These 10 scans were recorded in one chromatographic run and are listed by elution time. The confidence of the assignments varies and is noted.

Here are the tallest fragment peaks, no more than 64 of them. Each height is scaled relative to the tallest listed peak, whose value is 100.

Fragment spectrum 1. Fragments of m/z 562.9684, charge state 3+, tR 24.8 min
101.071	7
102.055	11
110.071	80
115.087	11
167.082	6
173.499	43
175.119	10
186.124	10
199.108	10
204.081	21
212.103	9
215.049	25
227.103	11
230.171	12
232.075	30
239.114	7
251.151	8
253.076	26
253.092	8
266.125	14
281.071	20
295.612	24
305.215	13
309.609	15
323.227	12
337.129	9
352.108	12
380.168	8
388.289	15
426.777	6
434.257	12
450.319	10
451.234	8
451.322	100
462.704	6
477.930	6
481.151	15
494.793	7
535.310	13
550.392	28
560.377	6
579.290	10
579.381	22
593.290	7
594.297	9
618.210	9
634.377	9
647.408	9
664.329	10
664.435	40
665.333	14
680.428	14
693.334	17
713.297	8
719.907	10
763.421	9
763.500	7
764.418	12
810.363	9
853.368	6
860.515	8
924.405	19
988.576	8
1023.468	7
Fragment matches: 451.32 [y1 +K[TMTpro]]; 550.39 [y2 +V]; 664.44 [y3 +N]; 763.50 [y4 +V]; 232.08 [b2 +AC[Carbamidomethyl]]; 810.36 [b7]; 924.41 [b8 +N]; 462.70 [b8++]; 1023.47 [b9 +V]; 647.41 [y3-NH3]; 860.52 [y5-NH3]; 988.58 [y6-NH3]; 494.79 [y6-NH3++]; 719.91 [y10-NH3++]; 204.08 [a2]; 380.17 [HQN internal]; 451.23 [AELH internal]; 101.07 [immonium Q]; 102.06 [immonium E]; 110.07 [immonium H]; 305.22 [intact tag]
Possible sequences:
* AC[Carbamidomethyl]AELHQNVNVK[TMTpro]	99%
Share of listed intensity explained: 45%; Precursor neutral mass: 1685.883 Da

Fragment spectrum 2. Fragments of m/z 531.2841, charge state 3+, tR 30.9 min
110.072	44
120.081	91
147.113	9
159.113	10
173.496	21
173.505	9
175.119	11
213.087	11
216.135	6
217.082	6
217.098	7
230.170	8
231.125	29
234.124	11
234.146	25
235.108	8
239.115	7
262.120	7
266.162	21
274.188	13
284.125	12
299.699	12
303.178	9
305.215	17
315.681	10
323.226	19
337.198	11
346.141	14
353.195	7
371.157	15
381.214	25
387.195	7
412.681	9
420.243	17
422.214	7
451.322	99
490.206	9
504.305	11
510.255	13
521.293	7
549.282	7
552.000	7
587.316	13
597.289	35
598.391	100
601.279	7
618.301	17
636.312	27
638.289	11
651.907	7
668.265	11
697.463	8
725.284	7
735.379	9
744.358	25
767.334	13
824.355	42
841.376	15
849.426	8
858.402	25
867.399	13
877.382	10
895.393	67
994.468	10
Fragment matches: 451.32 [y1 +K[TMTpro]]; 598.39 [y2 +F]; 299.70 [y2++]; 697.46 [y3 +V]; 422.21 [b5]; 638.29 [b7 +SE]; 767.33 [b8 +E]; 824.36 [b9 +G]; 412.68 [b9++]; 895.39 [b10 +A]; 994.47 [b11 +V]; 877.38 [b10-H2O]; 867.40 [a10]; 217.08 [SE internal]; 110.07 [immonium H]; 120.08 [immonium F]; 305.22 [intact tag]
Possible sequences:
* VGAHGSEEGAVFK[TMTpro]	99%
Share of listed intensity explained: 48%; Precursor neutral mass: 1590.830 Da

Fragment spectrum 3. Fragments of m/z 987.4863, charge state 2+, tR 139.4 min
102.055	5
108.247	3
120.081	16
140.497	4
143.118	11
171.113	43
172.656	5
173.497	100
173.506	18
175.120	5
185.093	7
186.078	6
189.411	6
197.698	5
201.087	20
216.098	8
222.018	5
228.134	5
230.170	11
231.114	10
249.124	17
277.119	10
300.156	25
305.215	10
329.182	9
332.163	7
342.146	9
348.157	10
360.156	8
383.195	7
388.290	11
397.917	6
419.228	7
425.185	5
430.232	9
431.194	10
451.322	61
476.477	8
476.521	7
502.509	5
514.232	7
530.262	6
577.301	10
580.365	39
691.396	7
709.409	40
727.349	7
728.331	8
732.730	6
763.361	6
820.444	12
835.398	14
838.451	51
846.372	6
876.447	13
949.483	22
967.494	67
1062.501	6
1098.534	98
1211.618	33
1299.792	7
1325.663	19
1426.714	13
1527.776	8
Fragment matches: 451.32 [y1 +K[TMTpro]]; 580.37 [y2 +E]; 709.41 [y3 +E]; 838.45 [y4 +E]; 967.49 [y5 +E]; 1098.53 [y6 +M]; 1211.62 [y7 +L]; 1325.66 [y8 +N]; 1426.71 [y9 +T]; 171.11 [b2 +VA]; 300.16 [b3 +E]; 763.36 [b7]; 876.45 [b8 +L]; 691.40 [y3-H2O]; 820.44 [y4-H2O]; 949.48 [y5-H2O]; 530.26 [b5-H2O]; 143.12 [a2]; 201.09 [AE internal]; 216.10 [TN internal]; 228.13 [NL internal]; 231.11 [FT-H2O internal]; 249.12 [FT internal]; 277.12 [EF internal]; 329.18 [TNL internal]; 348.16 [AEF internal]; 430.23 [TTNL internal]; 102.06 [immonium E]; 120.08 [immonium F]; 305.22 [intact tag]
Possible sequences:
* VAEFTTNLMEEEEK[TMTpro]	99%
Share of listed intensity explained: 67%; Precursor neutral mass: 1972.958 Da

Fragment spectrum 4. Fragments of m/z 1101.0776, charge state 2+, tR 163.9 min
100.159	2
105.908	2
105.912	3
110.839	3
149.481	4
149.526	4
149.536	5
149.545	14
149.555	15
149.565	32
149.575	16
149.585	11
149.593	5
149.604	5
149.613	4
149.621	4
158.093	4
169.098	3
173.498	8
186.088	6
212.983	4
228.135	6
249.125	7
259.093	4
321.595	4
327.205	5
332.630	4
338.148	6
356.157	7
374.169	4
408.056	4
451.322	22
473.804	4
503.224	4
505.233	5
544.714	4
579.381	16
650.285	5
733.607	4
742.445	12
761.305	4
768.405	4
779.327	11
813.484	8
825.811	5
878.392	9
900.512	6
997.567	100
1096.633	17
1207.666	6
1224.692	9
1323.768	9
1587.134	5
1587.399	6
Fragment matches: 451.32 [y1 +K[TMTpro]]; 579.38 [y2 +Q]; 742.45 [y3 +Y]; 813.48 [y4 +A]; 900.51 [y5 +S]; 997.57 [y6 +P]; 1096.63 [y7 +V]; 1224.69 [y8 +Q]; 1323.77 [y9 +V]; 186.09 [b2 +NA]; 374.17 [b4 +ST]; 650.29 [b6 +FE]; 779.33 [b7 +E]; 878.39 [b8 +V]; 1207.67 [y8-NH3]; 356.16 [b4-H2O]; 503.22 [b5-H2O]; 158.09 [a2]; 228.14 [VQ internal]; 249.13 [TF internal]; 259.09 [EE internal]; 327.21 [VVQ internal]; 505.23 [FEEV internal]
Possible sequences:
* NASTFEEVVQVPSAYQK[TMTpro]	99%
Share of listed intensity explained: 59%; Precursor neutral mass: 2200.141 Da

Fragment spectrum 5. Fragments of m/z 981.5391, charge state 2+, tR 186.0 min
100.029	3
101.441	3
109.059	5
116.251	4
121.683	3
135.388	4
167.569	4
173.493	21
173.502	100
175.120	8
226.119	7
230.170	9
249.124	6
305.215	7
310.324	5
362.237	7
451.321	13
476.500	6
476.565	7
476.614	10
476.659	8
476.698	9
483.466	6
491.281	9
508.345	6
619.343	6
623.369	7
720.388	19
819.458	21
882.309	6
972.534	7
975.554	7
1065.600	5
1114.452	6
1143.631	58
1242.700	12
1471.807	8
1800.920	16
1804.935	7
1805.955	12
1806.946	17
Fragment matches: 175.12 [y1 +R]; 1143.63 [y10]; 1242.70 [y11 +V]; 1471.81 [y13 +QT]; 362.24 [b1 +[TMTpro]-G]; 491.28 [b2 +E]; 619.34 [b3 +Q]; 720.39 [b4 +T]; 819.46 [b5 +V]; 972.53 [precursor-H2O++]; 305.22 [intact tag]
Possible sequences:
* [TMTpro]-GEQTVPALNLQNAFR	99%
Share of listed intensity explained: 34%; Precursor neutral mass: 1961.064 Da

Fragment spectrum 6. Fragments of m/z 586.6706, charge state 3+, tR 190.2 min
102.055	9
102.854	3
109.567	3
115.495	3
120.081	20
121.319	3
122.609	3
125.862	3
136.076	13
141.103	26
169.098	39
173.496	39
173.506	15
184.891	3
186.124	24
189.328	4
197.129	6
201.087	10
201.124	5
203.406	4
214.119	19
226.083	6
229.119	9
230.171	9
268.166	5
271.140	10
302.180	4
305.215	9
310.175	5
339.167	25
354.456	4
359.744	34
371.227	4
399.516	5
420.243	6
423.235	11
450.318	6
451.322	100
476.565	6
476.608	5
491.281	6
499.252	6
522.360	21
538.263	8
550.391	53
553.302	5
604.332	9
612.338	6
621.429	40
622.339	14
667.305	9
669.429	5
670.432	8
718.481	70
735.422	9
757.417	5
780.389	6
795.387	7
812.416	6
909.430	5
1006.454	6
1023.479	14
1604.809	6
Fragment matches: 451.32 [y1 +K[TMTpro]]; 550.39 [y2 +V]; 621.43 [y3 +A]; 718.48 [y4 +P]; 359.74 [y4++]; 214.12 [b2 +NV]; 271.14 [b3 +G]; 499.25 [b5 +LD]; 612.34 [b6 +I]; 812.42 [b8 +EA]; 795.39 [b8-NH3]; 186.12 [a2]; 141.10 [PA-CO internal]; 169.10 [PA internal]; 197.13 [VP internal]; 201.09 [EA internal]; 201.12 [LD-CO internal]; 229.12 [LD internal]; 268.17 [VPA internal]; 102.06 [immonium E]; 305.22 [intact tag]
Possible sequences:
* NVGLDIEAEVPAVK[TMTpro]	99%
Share of listed intensity explained: 58%; Precursor neutral mass: 1756.990 Da

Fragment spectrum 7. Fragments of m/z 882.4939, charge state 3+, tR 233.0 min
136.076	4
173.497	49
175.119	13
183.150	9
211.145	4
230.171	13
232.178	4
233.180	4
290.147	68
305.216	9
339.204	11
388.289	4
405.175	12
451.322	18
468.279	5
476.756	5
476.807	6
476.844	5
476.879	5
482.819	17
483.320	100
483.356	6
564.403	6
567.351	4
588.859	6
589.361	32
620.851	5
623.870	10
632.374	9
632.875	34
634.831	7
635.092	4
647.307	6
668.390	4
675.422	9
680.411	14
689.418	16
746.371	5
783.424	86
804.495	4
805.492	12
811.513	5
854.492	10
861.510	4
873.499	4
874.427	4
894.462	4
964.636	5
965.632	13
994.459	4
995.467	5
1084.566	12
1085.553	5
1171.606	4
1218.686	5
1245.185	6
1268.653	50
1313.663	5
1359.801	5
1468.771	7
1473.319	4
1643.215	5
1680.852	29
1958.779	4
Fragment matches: 175.12 [y1 +R]; 290.15 [y2 +D]; 405.18 [y3 +N[Deamidated]]; 647.31 [y5 +IE]; 746.37 [y6 +V]; 874.43 [y7 +Q]; 1084.57 [y9 +PI]; 1171.61 [y10 +S]; 1268.65 [y11 +P]; 634.83 [y11++]; 1468.77 [y13 +SI]; 1680.85 [y15 +PD]; 965.63 [b3 +[TMTpro]-K[TMTpro]LD]; 483.32 [b3++]; 589.36 [b5++ +PD]; 632.88 [b6++ +S]; 689.42 [b7++ +I]; 623.87 [b6-H2O++]; 680.41 [b7-H2O++]; 183.15 [IP-CO internal]; 211.15 [IP internal]; 339.20 [PIQ internal]; 305.22 [intact tag]
Possible sequences:
* [TMTpro]-K[TMTpro]LDPDSIPSPIQVIEN[Deamidated]DR	99%
Share of listed intensity explained: 56%; Precursor neutral mass: 2644.460 Da

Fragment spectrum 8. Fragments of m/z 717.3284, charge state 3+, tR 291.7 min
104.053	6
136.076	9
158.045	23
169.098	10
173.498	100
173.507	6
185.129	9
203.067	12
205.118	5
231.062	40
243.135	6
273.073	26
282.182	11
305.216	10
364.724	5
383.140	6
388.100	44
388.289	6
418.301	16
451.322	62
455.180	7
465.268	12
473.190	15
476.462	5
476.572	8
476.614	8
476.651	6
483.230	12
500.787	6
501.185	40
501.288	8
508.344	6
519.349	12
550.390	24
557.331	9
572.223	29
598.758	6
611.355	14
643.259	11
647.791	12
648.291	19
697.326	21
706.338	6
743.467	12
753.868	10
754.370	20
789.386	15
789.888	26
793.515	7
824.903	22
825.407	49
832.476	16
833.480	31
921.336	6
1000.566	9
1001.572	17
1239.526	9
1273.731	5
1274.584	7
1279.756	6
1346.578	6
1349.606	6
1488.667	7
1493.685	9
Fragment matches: 706.34 [b3-H2O]; 136.08 [immonium Y]; 305.22 [intact tag]
Possible sequences:
* [TMTpro]-C[Carbamidomethyl]VC[Carbamidomethyl]WPGYTGRDC[Carbamidomethyl]GTR picked at isotope +1	20%
* [TMTpro]-M[Oxidation]MPEC[Carbamidomethyl]QC[Carbamidomethyl]PPHMTGPR picked at isotope +1	15%
* [TMTpro]-MMPEC[Carbamidomethyl]QC[Carbamidomethyl]PPHM[Oxidation]TGPR picked at isotope +1	15%
* [TMTpro]-MM[Oxidation]PEC[Carbamidomethyl]QC[Carbamidomethyl]PPHMTGPR picked at isotope +1	5%
Precursor neutral mass: 2148.963 Da (M+1 peak)

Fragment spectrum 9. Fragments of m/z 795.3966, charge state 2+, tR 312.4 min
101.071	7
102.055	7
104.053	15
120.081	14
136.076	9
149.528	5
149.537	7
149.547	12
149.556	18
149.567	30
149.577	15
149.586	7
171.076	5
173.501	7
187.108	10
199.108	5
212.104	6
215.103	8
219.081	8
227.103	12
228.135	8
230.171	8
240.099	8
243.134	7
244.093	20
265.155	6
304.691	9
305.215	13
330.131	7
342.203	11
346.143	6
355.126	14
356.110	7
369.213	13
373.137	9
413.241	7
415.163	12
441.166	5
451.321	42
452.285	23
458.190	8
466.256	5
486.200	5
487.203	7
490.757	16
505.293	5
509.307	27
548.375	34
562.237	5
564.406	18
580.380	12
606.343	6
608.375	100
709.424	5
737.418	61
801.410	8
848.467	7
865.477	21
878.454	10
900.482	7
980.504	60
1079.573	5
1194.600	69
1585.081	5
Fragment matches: 265.16 [y2 +VF]; 452.29 [b1 +[TMTpro]-F]; 509.31 [b2 +G]; 608.38 [b3 +V]; 737.42 [b4 +E]; 865.48 [b5 +Q]; 980.50 [b6 +D]; 1079.57 [b7 +V]; 1194.60 [b8 +D]; 580.38 [a3]; 709.42 [a4]; 187.11 [DV-CO internal]; 215.10 [DV internal]; 244.09 [QD internal]; 330.13 [DVD internal]; 346.14 [VDM internal]; 355.13 [EQD-H2O internal]; 373.14 [EQD internal]; 458.19 [QDVD internal]; 101.07 [immonium Q]; 102.06 [immonium E]; 104.05 [immonium M]; 120.08 [immonium F]; 305.22 [intact tag]
Possible sequences:
* [TMTpro]-FGVEQDVDMVF	99%
Share of listed intensity explained: 56%; Precursor neutral mass: 1588.779 Da

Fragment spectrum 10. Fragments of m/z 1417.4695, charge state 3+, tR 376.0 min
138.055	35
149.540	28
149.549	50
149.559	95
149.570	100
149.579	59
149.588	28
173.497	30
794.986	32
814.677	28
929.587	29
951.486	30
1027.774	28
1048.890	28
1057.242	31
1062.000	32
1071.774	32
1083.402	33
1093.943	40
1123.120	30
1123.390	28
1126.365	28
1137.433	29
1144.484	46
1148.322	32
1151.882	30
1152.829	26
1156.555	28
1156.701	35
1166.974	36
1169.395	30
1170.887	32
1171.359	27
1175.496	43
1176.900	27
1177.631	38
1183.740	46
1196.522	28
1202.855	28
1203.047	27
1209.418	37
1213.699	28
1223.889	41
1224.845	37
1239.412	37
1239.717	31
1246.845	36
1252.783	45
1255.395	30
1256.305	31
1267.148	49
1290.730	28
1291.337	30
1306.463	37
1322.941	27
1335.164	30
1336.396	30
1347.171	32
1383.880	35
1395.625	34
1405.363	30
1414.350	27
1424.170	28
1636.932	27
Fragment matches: 1636.93 [y11]
Possible sequences:
* [TMTpro]-SK[TMTpro]LN[Deamidated]HNAAFVQIPIGLEGDFK[TMTpro]GIIDLIEER	25%
* [TMTpro]-SK[TMTpro]LNHN[Deamidated]AAFVQIPIGLEGDFK[TMTpro]GIIDLIEER	20%
* [TMTpro]-VM[Oxidation]GAVTK[TMTpro]VDTSRPRGPLLSTVSQTQGHTAAQK[TMTpro]	15%
* [TMTpro]-SK[TMTpro]LNHNAAFVQIPIGLEGDFK[TMTpro]GIIDLIEER picked at isotope +1	10%
Precursor neutral mass: 4249.387 Da

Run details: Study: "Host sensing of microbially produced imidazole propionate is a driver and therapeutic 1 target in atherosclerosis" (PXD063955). The material is from Mus musculus. Protein cleavage by trypsin. MS/MS on Orbitrap Fusion, fragmentation by HCD.